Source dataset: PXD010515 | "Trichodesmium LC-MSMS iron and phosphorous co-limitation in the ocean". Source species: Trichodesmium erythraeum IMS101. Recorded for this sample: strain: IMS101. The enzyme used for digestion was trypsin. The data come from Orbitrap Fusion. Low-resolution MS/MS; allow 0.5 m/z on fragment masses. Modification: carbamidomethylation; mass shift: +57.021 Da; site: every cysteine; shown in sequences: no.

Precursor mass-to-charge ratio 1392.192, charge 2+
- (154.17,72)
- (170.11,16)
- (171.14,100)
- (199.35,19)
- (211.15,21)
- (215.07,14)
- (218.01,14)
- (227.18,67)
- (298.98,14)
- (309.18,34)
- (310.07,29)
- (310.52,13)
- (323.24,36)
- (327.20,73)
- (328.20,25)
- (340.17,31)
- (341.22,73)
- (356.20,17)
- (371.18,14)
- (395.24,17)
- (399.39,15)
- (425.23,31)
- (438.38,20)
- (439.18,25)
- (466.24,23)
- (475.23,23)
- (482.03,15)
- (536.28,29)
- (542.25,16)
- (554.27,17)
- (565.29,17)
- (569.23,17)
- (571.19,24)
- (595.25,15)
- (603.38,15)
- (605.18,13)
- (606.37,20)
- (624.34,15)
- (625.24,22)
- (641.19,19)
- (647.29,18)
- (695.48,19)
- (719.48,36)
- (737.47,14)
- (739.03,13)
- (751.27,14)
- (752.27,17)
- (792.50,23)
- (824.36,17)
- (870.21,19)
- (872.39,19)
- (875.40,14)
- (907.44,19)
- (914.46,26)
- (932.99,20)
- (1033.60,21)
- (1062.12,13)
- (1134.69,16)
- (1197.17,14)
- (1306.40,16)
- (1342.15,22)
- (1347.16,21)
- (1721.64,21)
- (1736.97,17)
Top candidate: ILLVGSGPIVIGQACEFDYSGTQACK
How sure: 0.90
Could also be: none close
Modified residues: only the fixed ones
Bond coverage: 7 of 25
From protein: Carbamoyl phosphate synthase large chain (carB, Q110M4)
Assigned peaks: b2 = 227.18, b3 = 340.17, b4 = 439.18, b6-18 = 565.29, y6-17 = 647.29, b8-18 = 719.48, b8 = 737.47, y7 = 751.27, y8 = 914.46, y15 = 1721.64, b17-18 = 1736.97